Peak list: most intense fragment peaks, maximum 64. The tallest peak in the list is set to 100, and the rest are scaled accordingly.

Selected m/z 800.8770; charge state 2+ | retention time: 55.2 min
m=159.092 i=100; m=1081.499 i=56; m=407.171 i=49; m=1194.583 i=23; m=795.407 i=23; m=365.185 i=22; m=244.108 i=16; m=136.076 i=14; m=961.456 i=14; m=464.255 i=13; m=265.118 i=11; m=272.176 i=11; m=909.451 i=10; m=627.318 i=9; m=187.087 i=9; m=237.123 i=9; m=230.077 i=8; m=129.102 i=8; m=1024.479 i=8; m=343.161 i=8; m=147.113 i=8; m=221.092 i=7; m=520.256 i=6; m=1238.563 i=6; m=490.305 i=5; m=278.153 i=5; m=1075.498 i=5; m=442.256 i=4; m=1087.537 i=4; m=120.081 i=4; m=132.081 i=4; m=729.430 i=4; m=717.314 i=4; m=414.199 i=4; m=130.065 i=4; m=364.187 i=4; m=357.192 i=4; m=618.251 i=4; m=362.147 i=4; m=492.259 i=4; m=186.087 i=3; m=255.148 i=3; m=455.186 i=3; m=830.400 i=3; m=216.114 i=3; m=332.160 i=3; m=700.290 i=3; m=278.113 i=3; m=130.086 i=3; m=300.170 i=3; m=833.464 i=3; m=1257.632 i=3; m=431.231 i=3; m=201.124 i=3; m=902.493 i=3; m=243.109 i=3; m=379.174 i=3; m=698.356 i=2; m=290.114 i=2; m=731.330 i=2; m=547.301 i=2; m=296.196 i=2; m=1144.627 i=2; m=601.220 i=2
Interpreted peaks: y(1) at 147.113, y(2) at 278.153, y(3) at 365.185, y(4) at 464.255, y(5) at 627.318, y(6) at 698.356, y(7) at 795.407, y(8) at 909.451, y(9) at 1024.479, y(10) at 1081.499, y(11) at 1194.583, b(2) at 221.092, b(3) at 407.171, b(4) at 520.256, y(1)-18 at 129.102, y(1)-17 at 130.086, a(3) at 379.174, a(4) at 492.259, internal-GW-28 at 216.114, internal-DN at 230.077, internal-GW at 244.108, internal-WL-28 at 272.176, internal-WL at 300.170, internal-PAY at 332.160, internal-GWL at 357.192, internal-PAYV at 431.231, imm Y at 136.076, imm W at 159.092
Sequences that fit: {"YGWLGDNPAYVSMK": "99%"}
Monoisotopic mass: 1599.7392 Da; Backbone bonds with an ion: 12 of 13; From protein: 1,4-alpha-glucan branching enzyme (PSYICH_LOCUS12677, A0A9P0GJT3); Protein positions: 588-601; Protein's organism: Psylliodes chrysocephalus; Precursor neutral mass: 1599.739 Da; Order not shown by the fragments: Y1-G2

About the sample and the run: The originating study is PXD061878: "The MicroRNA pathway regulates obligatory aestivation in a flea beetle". The origin of the sample is Psylliodes chrysocephalus. Conditions of this sample: material: whole body, adult females (pool of 4). The proteins were cleaved with trypsin. Fragmentation by HCD; spectra measured on Q Exactive.